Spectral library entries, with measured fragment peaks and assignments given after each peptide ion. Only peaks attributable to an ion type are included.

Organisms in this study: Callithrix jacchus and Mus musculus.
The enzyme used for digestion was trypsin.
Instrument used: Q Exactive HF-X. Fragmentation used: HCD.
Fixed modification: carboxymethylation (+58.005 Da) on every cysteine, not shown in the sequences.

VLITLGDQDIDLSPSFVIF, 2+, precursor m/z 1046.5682
166.086	13	y1
185.164	56	a2
213.159	100	b2
279.170	58	y2
314.148	76	internal PSF-H2O
326.242	26	b3
332.160	77	internal PSF
409.279	46	b4-H2O
419.195	13	internal SPSF
427.291	49	b4
431.228	93	internal PSFV
522.364	29	b5-H2O
540.374	28	b5
709.395	33	y6
712.431	13	b7
937.496	16	b9-H2O
955.510	36	b9
1050.586	13	b10-H2O
1068.593	28	b10
1165.606	13	b11-H2O
1183.618	62	b11
1252.641	14	y11
1278.697	12	b12-H2O
1296.698	33	b12
1365.723	36	b13-H2O
1383.734	28	b13
Match probability: 99%

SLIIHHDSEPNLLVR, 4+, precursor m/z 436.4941
158.092	12	y1-NH3
173.128	76	a2
175.119	60	y1
183.112	10	b2-H2O
184.109	5	internal PN-CO
185.164	17	internal LV-CO
199.180	81	internal LI-CO
201.123	39	b2
212.102	31	internal PN
213.159	8	internal LV
223.155	8	internal IH-CO
227.175	25	internal LI
251.150	25	internal IH
253.094	6	internal HD
257.162	10	y2-NH3
274.187	100	y2
275.125	6	internal HH
314.207	13	b3
387.270	64	y3
390.151	4	internal HHD
500.355	21	y4
516.760	7	b9^2
565.284	5	b10^2
614.400	5	y5
1032.509	11	b9
Match probability: 99%

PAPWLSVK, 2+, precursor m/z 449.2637
70.066	100	imm. P
72.081	7	imm. V
84.081	7	imm. K-NH3
86.097	17	imm. L/I
129.102	8	y1-H2O
130.086	6	y1-NH3
141.102	68	a2
147.113	12	y1
159.092	3	imm. W
169.097	36	b2
246.181	3	y2
256.144	7	internal PW-CO
266.150	2	b3
284.139	15	internal PW
333.213	8	y3
355.175	1	internal APW
365.218	22	y6^2
397.223	7	internal PWL
424.235	2	a4
446.297	10	y4
452.228	3	b4
468.261	1	internal APWL
484.254	4	internal PWLS
565.311	3	b5
583.325	1	internal PWLSV
632.376	6	y5
729.429	11	y6
800.465	2	y7
Match probability: 99%